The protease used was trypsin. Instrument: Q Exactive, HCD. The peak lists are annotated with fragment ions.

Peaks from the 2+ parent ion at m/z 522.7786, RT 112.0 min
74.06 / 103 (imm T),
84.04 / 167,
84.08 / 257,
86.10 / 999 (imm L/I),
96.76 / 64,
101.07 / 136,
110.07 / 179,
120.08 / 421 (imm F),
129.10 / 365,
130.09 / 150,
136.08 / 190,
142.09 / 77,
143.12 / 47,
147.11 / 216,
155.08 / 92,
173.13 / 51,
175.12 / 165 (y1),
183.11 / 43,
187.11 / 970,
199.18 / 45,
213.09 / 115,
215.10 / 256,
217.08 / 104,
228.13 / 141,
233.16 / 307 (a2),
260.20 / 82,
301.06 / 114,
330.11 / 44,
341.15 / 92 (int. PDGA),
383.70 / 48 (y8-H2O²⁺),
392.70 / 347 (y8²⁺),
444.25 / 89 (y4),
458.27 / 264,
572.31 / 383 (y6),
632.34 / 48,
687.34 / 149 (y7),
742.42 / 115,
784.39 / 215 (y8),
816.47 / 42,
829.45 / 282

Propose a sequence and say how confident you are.
1. FLPDGAATPR (very likely)

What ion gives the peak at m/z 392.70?
That peak, m/z 392.70, is y8²⁺: the last 8 residues (PDGAATPR), charge 2+.

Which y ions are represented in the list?
y1, y4, y6, y7 and y8.

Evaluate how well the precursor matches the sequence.
m/z (calc) = 522.7773; error = +2.5 ppm.

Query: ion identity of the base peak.
The ion observed at m/z 86.10 is imm L/I. It represents the immonium ion of leucine or isoleucine.